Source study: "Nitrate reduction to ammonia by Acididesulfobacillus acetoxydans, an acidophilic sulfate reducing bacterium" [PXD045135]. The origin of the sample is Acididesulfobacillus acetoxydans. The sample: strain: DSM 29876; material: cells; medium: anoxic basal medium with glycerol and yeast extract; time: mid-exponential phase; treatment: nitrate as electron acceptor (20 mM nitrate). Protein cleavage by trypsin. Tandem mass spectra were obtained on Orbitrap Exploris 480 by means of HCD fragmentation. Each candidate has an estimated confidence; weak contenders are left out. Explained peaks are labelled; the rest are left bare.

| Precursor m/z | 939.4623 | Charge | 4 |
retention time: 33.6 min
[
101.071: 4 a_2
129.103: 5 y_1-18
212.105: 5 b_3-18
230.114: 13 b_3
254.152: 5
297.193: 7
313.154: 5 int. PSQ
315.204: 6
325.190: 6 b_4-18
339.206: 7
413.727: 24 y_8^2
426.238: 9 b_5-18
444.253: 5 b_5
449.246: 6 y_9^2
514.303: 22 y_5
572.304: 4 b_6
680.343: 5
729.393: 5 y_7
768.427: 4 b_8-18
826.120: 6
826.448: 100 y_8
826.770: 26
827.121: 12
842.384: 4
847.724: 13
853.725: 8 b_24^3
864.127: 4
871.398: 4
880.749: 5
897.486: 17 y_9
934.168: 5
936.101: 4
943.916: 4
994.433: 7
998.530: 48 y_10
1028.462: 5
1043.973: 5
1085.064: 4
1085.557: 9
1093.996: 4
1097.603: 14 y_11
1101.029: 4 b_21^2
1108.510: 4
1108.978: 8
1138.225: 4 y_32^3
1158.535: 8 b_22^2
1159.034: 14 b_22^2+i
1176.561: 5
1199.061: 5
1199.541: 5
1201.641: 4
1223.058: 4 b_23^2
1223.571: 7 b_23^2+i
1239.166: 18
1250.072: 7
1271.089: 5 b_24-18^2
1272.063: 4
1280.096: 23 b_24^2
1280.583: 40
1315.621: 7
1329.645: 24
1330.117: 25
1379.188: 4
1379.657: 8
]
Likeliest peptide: AGTLTQTLMGEAEHSADRLSMDENVVTAPSQPQAAK
Confidence: probable
Molecular formula: C155H256N46O58S2
Theoretical neutral mass: 3753.7938 Da
Backbone bonds with an ion: 14 of 35
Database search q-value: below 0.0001
Protein: Methyl-accepting chemotaxis protein (MCP) signalling domain (DEACI_1067, A0A8S0WM98)
Order taken from the database: A1-T3, T7-M21, S30-Q31, P32-K36